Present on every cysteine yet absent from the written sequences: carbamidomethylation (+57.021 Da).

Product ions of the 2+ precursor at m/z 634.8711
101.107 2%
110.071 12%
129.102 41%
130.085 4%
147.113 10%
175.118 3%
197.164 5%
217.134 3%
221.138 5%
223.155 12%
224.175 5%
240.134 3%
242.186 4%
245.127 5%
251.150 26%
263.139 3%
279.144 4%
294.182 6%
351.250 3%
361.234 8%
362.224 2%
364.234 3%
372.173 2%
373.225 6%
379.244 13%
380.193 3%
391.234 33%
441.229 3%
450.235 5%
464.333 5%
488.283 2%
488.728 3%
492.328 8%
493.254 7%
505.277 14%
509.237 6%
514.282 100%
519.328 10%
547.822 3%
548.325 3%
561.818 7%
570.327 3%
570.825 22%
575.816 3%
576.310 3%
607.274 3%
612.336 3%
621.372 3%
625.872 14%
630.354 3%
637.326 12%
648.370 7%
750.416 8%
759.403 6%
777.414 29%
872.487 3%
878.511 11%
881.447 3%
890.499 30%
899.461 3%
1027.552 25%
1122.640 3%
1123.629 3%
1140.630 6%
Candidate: KIHIEEKPFK (confident, 99%)
Modifications: none
Chemical formula: C60H97N15O15
Bond coverage: 9 of 9
Stretches of unproven order: none
Assignments:
101.107 2% "a1"
110.071 12% "imm(H)"
129.102 41% "y1-H2O"
130.085 4% "y1-NH3"
147.113 10% "y1"
175.118 3% "n/a"
197.164 5% "n/a"
217.134 3% "int. PF-CO"
221.138 5% "n/a"
223.155 12% "int. IH-CO"
224.175 5% "b2-H2O"
240.134 3% "n/a"
242.186 4% "b2"
245.127 5% "int. PF"
251.150 26% "int. IH"
263.139 3% "n/a"
279.144 4% "n/a"
294.182 6% "y2"
351.250 3% "a3"
361.234 8% "b3-H2O"
362.224 2% "b3-NH3"
364.234 3% "int. IHI"
372.173 2% "int. IEE"
373.225 6% "y3-H2O"
379.244 13% "b3"
380.193 3% "int. HIE"
391.234 33% "y3"
441.229 3% "n/a"
450.235 5% "n/a"
464.333 5% "a4"
488.283 2% "b8++"
488.728 3% "n/a"
492.328 8% "b4"
493.254 7% "n/a"
505.277 14% "y8-H2O++"
509.237 6% "int. HIEE"
514.282 100% "y8++"
519.328 10% "y4"
547.822 3% "n/a"
548.325 3% "n/a"
561.818 7% "b9++"
570.327 3% "n/a"
570.825 22% "y9++"
575.816 3% "n/a"
576.310 3% "n/a"
607.274 3% "n/a"
612.336 3% "n/a"
621.372 3% "b5"
625.872 14% "precursor-H2O++"
630.354 3% "y5-H2O"
637.326 12% "n/a"
648.370 7% "y5"
750.416 8% "b6"
759.403 6% "y6-H2O"
777.414 29% "y6"
872.487 3% "y7-H2O"
878.511 11% "b7"
881.447 3% "n/a"
890.499 30% "y7"
899.461 3% "n/a"
1027.552 25% "y8"
1122.640 3% "b9"
1123.629 3% "n/a"
1140.630 6% "y9"

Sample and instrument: Recorded for this sample: run type: standard. Fragmentation was done with HCD. The sample consists of synthetic peptides.